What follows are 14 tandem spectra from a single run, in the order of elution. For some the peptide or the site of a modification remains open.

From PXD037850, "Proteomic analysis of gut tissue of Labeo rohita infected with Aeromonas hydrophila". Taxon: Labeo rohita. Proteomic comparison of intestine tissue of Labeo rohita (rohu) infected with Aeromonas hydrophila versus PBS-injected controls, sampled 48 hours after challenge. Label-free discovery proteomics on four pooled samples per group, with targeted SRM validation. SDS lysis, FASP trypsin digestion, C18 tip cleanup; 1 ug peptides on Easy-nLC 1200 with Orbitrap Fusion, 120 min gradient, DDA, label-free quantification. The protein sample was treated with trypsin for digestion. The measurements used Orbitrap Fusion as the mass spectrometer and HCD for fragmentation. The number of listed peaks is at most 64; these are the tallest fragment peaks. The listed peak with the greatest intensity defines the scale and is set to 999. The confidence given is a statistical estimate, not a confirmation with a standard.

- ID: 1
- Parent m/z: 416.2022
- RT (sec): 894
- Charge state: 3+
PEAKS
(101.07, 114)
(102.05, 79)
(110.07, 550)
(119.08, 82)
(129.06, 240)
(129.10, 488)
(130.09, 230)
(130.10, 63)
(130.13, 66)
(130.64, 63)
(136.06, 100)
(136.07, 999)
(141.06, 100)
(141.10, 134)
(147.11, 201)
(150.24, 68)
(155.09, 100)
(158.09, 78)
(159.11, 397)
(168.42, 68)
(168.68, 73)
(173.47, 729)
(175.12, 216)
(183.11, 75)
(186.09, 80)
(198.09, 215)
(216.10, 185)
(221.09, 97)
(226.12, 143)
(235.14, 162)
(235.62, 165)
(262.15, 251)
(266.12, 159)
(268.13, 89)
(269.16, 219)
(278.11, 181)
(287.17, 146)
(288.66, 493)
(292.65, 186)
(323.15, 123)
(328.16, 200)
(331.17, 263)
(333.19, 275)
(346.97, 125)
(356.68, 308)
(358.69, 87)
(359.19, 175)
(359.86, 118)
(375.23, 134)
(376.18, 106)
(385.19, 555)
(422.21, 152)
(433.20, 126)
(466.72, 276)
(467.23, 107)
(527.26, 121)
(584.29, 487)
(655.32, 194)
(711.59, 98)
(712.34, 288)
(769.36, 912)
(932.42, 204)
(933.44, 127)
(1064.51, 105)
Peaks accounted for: 175.12 y1, 333.19 y3, 235.62 y4++, 527.26 y5, 584.29 y6, 292.65 y6++, 655.32 y7, 328.16 y7++, 712.34 y8, 356.68 y8++, 769.36 y9, 385.19 y9++, 932.42 y10, 466.72 y10++, 129.06 b2, 216.10 b3, 158.09 y1-NH3, 376.18 y9-H2O++, 198.09 b3-H2O, 101.07 a2, 186.09 internal-GGA, 221.09 internal-YG, 278.11 internal-YGG, 323.15 internal-AGGH, 110.07 immonium H, 136.07 immonium Y
Candidate sequences:
- AGSVYGGAGGHGTR	firm
Monoisotopic mass: 1245.5850 Da
Precursor error: -0.2 ppm
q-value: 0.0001
Order not shown by the fragments: A1-G2, G12-T13

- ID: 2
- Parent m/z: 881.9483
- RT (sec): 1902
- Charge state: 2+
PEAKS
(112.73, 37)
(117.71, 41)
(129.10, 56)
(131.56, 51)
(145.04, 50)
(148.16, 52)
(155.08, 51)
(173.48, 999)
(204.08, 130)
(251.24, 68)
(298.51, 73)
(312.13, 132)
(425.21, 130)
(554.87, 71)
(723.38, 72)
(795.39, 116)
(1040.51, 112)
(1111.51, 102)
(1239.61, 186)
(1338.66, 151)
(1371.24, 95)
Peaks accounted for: 1040.51 y8, 1239.61 y11, 1338.66 y12, 312.13 b3, 425.21 b4, 723.38 b8
Candidate sequences:
- SSHLVGAAHEELQQTR	good
Monoisotopic mass: 1761.8758 Da
Precursor error: +3.5 ppm
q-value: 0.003
Order not shown by the fragments: S1-H3, G6-A8, H9-R16

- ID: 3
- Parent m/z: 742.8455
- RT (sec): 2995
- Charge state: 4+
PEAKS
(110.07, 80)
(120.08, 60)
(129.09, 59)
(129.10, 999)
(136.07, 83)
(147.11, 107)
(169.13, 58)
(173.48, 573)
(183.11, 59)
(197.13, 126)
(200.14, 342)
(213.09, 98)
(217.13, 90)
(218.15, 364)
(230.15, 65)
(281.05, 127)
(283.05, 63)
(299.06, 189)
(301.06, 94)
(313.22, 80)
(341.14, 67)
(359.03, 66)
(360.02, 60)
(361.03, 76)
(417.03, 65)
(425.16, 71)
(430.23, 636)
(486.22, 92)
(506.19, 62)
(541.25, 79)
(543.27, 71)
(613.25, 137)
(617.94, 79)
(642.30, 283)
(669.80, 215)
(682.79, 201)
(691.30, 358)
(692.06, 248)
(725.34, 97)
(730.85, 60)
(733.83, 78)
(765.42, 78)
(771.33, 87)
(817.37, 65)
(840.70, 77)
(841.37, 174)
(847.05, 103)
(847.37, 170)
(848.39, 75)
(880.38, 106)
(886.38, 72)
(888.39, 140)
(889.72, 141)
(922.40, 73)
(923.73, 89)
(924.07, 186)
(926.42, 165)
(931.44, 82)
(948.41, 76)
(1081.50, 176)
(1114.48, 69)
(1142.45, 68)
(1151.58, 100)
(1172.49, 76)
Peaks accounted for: 147.11 y1, 218.15 y2, 430.23 y4, 642.30 y6, 1081.50 y10, 541.25 y10++, 926.42 y16++, 617.94 y16+++, 923.73 y24+++, 200.14 b2, 313.22 b3, 543.27 b5, 888.39 b8, 880.38 b15++, 1114.48 b19++, 847.05 b22+++, 129.10 y1-H2O, 183.11 b2-NH3, 486.22 b9-H2O++, 341.14 internal-PEN, 425.16 internal-PDPD, 771.33 internal-PEDWDK, 924.07 y24+++ iso1
Candidate sequences:
- AKIDDETDTKPEDWDKPENVPDPDAK	good
Monoisotopic mass: 2967.3622 Da
Precursor error: -3.1 ppm
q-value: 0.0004
Order not shown by the fragments: A1-K2, E6-D8, T9-K10, P11-D15, P17-N19, P21-D22, P23-D24

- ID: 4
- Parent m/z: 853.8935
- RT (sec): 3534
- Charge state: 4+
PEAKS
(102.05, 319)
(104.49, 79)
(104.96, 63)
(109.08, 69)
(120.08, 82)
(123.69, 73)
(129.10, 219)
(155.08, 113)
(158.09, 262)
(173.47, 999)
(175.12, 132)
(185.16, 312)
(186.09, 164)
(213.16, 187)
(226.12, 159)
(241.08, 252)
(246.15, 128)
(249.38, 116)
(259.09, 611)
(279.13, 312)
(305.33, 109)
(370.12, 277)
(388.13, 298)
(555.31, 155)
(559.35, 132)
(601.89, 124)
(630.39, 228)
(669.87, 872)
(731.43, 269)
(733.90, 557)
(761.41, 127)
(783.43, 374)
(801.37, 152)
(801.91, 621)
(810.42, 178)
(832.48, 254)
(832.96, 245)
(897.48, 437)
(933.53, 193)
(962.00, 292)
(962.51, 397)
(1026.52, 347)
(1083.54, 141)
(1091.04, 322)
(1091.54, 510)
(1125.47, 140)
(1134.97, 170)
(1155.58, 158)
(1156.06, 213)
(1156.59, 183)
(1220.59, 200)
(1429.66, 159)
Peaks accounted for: 175.12 y1, 733.90 y12++, 783.43 y13++, 832.96 y14++, 897.48 y15++, 962.00 y16++, 1026.52 y17++, 1091.04 y18++, 1155.58 y19++, 158.09 y1-NH3, 370.12 internal-EEE-H2O, 388.13 internal-EEE, 102.05 immonium E, 1091.54 y18++ iso1
Candidate sequences:
- QAEEEEEEEEEEEEVVPREEVVVEEKPR	good
Monoisotopic mass: 3411.5325 Da
Precursor error: +3.6 ppm
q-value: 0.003
Order not shown by the fragments: Q1-E9, P17-P27

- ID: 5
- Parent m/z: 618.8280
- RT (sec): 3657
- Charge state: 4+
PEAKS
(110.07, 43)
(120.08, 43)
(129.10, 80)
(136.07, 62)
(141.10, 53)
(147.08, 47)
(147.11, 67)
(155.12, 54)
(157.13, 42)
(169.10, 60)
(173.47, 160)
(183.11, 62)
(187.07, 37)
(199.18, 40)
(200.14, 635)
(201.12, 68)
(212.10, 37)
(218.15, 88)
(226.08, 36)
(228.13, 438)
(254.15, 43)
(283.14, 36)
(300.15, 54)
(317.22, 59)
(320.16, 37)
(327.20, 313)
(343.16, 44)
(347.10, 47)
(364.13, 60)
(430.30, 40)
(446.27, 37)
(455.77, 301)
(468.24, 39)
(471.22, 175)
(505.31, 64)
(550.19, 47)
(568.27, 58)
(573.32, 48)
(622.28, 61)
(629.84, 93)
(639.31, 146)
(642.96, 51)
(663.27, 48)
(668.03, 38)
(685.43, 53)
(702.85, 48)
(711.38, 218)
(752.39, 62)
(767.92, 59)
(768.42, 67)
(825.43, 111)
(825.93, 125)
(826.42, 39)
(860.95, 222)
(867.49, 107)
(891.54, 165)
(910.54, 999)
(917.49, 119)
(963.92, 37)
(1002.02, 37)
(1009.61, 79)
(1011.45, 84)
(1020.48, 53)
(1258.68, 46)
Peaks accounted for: 147.11 y1, 218.15 y2, 317.22 y3, 430.30 y4, 891.54 y8, 446.27 y8++, 1258.68 y11, 629.84 y11++, 711.38 y12++, 767.92 y13++, 825.43 y14++, 860.95 y15++, 917.49 y16++, 668.03 y18+++, 228.13 b2, 471.22 b4, 568.27 b5, 639.31 b6, 752.39 b7, 129.10 y1-H2O, 201.12 y2-NH3, 622.28 b6-NH3, 200.14 a2, 141.10 internal-PA-CO, 169.10 internal-PA, 187.07 internal-AD, 212.10 internal-NP, 283.14 internal-NPA, 300.15 internal-IAD, 468.24 internal-PAIAD, 110.07 immonium H, 136.07 immonium Y, 768.42 y13++ iso1, 825.93 y14++ iso1
Candidate sequences:
- NIENPAIADIYTEHPHQVIVAK	firm
Monoisotopic mass: 2471.2809 Da
Precursor error: +0.8 ppm
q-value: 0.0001
Order not shown by the fragments: N1-I2, E3-N4, T12-H14, P15-V18
Probable second peptide in the scan: NLVPQQALVVR (2+), giving 327.20 b3, 685.43 y6, 910.54 y8, 1009.61 y9

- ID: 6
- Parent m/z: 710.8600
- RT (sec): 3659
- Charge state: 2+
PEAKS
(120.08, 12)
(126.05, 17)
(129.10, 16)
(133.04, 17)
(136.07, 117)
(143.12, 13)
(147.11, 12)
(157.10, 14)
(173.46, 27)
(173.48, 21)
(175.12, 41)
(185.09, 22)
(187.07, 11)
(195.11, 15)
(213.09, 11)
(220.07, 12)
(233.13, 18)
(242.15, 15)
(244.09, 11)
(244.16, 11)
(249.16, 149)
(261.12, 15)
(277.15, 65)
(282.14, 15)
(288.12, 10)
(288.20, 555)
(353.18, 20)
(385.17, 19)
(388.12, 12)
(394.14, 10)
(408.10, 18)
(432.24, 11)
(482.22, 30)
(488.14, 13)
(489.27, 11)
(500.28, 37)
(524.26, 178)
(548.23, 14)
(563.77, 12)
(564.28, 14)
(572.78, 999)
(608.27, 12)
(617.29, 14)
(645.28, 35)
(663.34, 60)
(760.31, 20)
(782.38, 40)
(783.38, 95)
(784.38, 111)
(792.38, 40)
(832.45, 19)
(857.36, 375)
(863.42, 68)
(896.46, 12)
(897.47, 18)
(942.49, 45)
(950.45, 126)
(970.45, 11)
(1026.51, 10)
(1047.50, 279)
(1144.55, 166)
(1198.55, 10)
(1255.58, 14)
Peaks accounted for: 175.12 y1, 288.20 y2, 500.28 y4, 663.34 y5, 792.38 y6, 863.42 y7, 950.45 y8, 1047.50 y9, 524.26 y9++, 1144.55 y10, 572.78 y10++, 277.15 b2, 563.77 y10-H2O++, 249.16 a2, 157.10 internal-PS-CO, 185.09 internal-PS, 195.11 internal-PP, 213.09 internal-PD, 233.13 internal-YP-CO, 261.12 internal-YP, 282.14 internal-PPS, 353.18 internal-PPSA, 385.17 internal-PSAE, 482.22 internal-PPSAE, 548.23 internal-PSAEY, 645.28 internal-PPSAEY, 136.07 immonium Y, 564.28 y10-H2O++ iso1
Candidate sequences:
- IYPPSAEYPDLR	firm
Monoisotopic mass: 1419.7034 Da
Precursor error: +1.4 ppm
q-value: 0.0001
Order not shown by the fragments: I1-Y2, P9-D10

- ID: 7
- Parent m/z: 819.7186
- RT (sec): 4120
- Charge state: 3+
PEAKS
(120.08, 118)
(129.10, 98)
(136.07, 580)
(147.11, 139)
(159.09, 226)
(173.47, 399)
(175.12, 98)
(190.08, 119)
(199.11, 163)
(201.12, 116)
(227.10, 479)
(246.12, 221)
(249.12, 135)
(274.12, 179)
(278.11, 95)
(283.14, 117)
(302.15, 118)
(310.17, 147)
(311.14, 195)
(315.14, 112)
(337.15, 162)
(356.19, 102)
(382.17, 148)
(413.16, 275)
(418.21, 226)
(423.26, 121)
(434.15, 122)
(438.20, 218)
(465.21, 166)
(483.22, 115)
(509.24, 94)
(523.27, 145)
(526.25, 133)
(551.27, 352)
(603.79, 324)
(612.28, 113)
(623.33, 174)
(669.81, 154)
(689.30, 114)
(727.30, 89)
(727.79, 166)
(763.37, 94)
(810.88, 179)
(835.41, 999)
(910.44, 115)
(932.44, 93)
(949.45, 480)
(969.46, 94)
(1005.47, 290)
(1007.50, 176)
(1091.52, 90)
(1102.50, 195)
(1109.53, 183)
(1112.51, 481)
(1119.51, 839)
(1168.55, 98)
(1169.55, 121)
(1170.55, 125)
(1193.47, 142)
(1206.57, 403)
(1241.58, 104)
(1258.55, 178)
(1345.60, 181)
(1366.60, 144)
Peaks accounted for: 147.11 y1, 310.17 y2, 423.26 y3, 623.33 y5, 835.41 y7, 418.21 y7++, 949.45 y8, 1112.51 y9, 669.81 y11++, 315.14 b3, 551.27 b5, 1005.47 b9, 1119.51 b10, 1345.60 b12, 129.10 y1-H2O, 932.44 y8-NH3, 612.28 y10-H2O++, 523.27 a5, 1091.52 a10, 199.11 internal-PE-CO, 227.10 internal-PE, 278.11 internal-YN, 413.16 internal-PDAE, 526.25 internal-PDAEI, 136.07 immonium Y, 159.09 immonium W
Candidate sequences:
- GAWVHPEIDNPEYNPDAEIYK	firm
Monoisotopic mass: 2456.1285 Da
Precursor error: +2.2 ppm
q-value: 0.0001
Order not shown by the fragments: G1-W3, V4-H5, P6-D9, P11-E12, P15-D16, A17-E18

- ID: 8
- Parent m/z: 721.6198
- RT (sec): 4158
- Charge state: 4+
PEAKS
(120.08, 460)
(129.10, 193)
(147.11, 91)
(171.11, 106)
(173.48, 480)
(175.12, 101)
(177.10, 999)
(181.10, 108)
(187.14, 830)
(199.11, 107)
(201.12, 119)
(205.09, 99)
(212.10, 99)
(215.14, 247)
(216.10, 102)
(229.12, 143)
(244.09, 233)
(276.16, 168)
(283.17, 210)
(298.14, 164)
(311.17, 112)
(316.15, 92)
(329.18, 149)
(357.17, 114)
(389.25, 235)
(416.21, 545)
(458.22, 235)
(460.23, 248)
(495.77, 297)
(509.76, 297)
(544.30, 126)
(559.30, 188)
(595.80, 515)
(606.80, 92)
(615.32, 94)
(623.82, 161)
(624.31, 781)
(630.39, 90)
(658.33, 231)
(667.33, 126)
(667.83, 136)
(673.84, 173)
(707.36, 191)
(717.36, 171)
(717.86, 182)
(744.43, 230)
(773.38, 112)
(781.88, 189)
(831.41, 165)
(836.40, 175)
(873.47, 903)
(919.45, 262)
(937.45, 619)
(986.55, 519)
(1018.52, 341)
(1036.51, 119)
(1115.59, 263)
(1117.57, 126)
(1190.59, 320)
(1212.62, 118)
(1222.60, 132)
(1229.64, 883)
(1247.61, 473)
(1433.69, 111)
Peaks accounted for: 147.11 y1, 416.21 y4, 544.30 y5, 707.36 y6, 836.40 y7, 937.45 y8, 1036.51 y9, 1190.59 y11, 595.80 y11++, 1247.61 y12, 624.31 y12++, 673.84 y13++, 1433.69 y14, 717.36 y14++, 781.88 y15++, 831.41 y16++, 205.09 b2, 1222.60 b13, 129.10 y1-H2O, 919.45 y8-H2O, 460.23 y8-H2O++, 1018.52 y9-H2O, 509.76 y9-H2O++, 773.38 y15-NH3++, 177.10 a2, 171.11 internal-LG, 181.10 internal-PT-H2O, 199.11 internal-PT, 201.12 internal-TV, 212.10 internal-GPG, 229.12 internal-VE, 283.17 internal-KPG, 298.14 internal-VES-H2O, 311.17 internal-VGPG, 316.15 internal-VES, 120.08 immonium F, 717.86 y14++ iso1
Candidate sequences:
- GFPTVLGHEGAGVVESVGPGVTEYKPGDK	firm
Monoisotopic mass: 2882.4450 Da
Precursor error: +1.8 ppm
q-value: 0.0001
Order not shown by the fragments: G1-F2, P3-V13, P19-G20, P26-D28
Probable second peptide in the scan: TINEIENQILTR (2+), giving 175.12 y1, 215.14 b2, 276.16 y2, 329.18 b3, 389.25 y3, 458.22 b4, 630.39 y5, 744.43 y6, 873.47 y7, 986.55 y8, 1115.59 y9, 1229.64 y10

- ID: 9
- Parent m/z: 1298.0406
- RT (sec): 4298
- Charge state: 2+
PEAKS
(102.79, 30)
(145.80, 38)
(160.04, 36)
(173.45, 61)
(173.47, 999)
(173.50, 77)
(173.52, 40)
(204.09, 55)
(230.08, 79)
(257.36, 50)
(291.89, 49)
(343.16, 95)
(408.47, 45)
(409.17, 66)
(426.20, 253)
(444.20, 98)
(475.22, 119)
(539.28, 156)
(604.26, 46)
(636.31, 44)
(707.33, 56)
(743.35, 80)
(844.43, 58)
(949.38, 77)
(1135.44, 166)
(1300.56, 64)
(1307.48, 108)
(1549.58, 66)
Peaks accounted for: 475.22 y4, 604.26 y5, 949.38 y8, 1135.44 y10, 1307.48 y12, 1549.58 y14, 230.08 b2, 343.16 b3, 444.20 b4, 743.35 b6, 844.43 b7, 426.20 b4-H2O, 539.28 b5-H2O
Candidate sequences:
- DNLTLWTSDNQGDGEDTEEGREN	good
Monoisotopic mass: 2594.0641 Da
Precursor error: +1.0 ppm
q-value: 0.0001
Order not shown by the fragments: D1-N2, L5-W6, S8-D9, N10-Q11, G12-D13, G14-E15, D16-E18, G20-N23

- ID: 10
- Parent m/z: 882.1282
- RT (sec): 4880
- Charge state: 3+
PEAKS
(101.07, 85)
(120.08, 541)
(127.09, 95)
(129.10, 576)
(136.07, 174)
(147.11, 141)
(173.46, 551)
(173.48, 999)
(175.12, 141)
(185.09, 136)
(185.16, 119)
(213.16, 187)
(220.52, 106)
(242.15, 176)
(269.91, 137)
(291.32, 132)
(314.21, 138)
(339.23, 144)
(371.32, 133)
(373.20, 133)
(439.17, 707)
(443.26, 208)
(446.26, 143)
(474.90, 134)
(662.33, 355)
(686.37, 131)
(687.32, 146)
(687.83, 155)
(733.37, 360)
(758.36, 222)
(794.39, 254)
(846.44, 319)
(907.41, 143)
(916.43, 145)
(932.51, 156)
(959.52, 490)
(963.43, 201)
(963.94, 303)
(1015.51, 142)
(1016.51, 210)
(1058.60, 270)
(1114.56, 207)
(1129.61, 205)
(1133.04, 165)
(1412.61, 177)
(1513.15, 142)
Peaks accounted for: 147.11 y1, 446.26 y4, 662.33 y6, 733.37 y7, 846.44 y8, 959.52 y9, 1058.60 y10, 1129.61 y11, 443.26 b5, 686.37 b8, 1015.51 b12, 1114.56 b13, 687.32 b16++, 758.36 b18++, 129.10 y1-H2O, 314.21 y3-NH3, 242.15 internal-AAV, 373.20 internal-TVTA
Candidate sequences:
- KGGTVTAANASGVSDGAAAVIIASEDALK	good
Monoisotopic mass: 2643.3715 Da
Precursor error: -3.3 ppm
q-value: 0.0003
Order not shown by the fragments: K1-V5, T6-A8, N9-G12, S14-G16, S24-E25, D26-L28

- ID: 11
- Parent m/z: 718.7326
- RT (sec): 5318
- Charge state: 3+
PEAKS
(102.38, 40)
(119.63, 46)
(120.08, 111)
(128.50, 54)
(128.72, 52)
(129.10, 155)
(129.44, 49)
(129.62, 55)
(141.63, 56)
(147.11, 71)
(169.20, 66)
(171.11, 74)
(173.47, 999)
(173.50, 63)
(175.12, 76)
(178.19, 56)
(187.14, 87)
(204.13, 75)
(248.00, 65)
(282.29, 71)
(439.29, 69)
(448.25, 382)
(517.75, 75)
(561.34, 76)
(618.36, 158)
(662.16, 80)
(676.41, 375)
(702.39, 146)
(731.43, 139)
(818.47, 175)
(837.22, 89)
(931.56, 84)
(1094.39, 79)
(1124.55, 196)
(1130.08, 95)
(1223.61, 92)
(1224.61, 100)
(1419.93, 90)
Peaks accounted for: 147.11 y1, 204.13 y2, 448.25 y4, 561.34 y5, 618.36 y6, 731.43 y7, 818.47 y8, 931.56 y9, 1124.55 b10, 1223.61 b11, 129.10 y1-H2O, 120.08 immonium F, 1224.61 b11 iso1
Candidate sequences:
- KLPNDINEAEVISLGLPFGK	good
Monoisotopic mass: 2153.1732 Da
Precursor error: +1.3 ppm
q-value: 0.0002
Order not shown by the fragments: K1-E10, P17-F18

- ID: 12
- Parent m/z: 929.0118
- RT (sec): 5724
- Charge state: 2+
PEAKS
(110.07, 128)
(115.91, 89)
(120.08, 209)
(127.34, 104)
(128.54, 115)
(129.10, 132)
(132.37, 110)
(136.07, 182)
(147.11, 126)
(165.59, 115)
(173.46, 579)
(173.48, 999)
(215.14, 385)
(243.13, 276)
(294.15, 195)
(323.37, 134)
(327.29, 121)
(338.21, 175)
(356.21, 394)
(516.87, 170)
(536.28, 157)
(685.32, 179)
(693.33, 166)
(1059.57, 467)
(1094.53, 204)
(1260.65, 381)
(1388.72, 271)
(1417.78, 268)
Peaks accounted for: 147.11 y1, 536.28 y5, 1059.57 y10, 1260.65 y12, 1388.72 y13, 243.13 b2, 356.21 b3, 129.10 y1-H2O, 338.21 b3-H2O, 215.14 a2, 120.08 immonium F
Candidate sequences:
- EIILQSNPLLEAFGNAK	good
Monoisotopic mass: 1856.0044 Da
Precursor error: +2.5 ppm
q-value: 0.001
Order not shown by the fragments: E1-I2, S6-N7, P8-A12, F13-A16

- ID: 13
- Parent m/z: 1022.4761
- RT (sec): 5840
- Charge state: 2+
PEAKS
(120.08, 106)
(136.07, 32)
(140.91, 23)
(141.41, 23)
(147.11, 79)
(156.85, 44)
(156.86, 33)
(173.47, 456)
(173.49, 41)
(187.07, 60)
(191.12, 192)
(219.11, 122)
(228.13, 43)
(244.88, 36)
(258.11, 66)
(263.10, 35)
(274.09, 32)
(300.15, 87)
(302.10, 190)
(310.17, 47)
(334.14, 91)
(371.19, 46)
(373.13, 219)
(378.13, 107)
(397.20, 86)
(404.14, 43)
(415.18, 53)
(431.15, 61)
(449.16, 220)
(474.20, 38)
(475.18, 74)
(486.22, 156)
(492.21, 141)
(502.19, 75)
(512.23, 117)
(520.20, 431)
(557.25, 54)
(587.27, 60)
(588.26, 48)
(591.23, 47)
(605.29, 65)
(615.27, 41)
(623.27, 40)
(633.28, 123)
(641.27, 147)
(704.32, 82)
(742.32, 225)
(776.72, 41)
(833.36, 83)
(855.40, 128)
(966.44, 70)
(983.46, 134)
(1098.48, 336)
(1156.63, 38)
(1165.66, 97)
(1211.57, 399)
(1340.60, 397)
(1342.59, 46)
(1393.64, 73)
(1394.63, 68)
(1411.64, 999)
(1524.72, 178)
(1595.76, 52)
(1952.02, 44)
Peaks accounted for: 147.11 y1, 310.17 y2, 397.20 y3, 512.23 y4, 641.27 y5, 742.32 y6, 855.40 y7, 983.46 y8, 1098.48 y9, 1211.57 y10, 1340.60 y11, 1411.64 y12, 1524.72 y13, 1595.76 y14, 219.11 b2, 334.14 b3, 449.16 b4, 520.20 b5, 633.28 b6, 704.32 b7, 833.36 b8, 623.27 y5-H2O, 966.44 y8-NH3, 1393.64 y12-H2O, 1394.63 y12-NH3, 431.15 b4-H2O, 502.19 b5-H2O, 615.27 b6-H2O, 191.12 a2, 492.21 a5, 605.29 a6, 187.07 internal-DA, 263.10 internal-FD, 300.15 internal-DAI, 302.10 internal-DDA, 371.19 internal-DAIA, 378.13 internal-FDD, 415.18 internal-DDAI, 486.22 internal-ELDQ, 120.08 immonium F, 136.07 immonium Y
Candidate sequences:
- AFDDAIAELDQLTEDSYK	firm
Monoisotopic mass: 2042.9320 Da
Precursor error: +2.7 ppm
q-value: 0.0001
Order not shown by the fragments: A1-F2

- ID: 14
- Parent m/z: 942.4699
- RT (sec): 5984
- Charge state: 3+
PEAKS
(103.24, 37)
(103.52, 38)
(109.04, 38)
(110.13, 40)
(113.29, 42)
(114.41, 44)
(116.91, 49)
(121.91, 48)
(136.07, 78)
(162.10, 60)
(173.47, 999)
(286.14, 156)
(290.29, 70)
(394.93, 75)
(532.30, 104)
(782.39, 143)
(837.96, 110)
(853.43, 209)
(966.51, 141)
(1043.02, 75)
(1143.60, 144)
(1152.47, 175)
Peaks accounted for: 532.30 y5, 782.39 y7, 853.43 y8, 966.51 y9, 286.14 b3, 1152.47 b10, 136.07 immonium Y
Candidate sequences:
- DGILSDDIYC[Carbamidomethyl]PPETAVLLASYSVQAK	tentative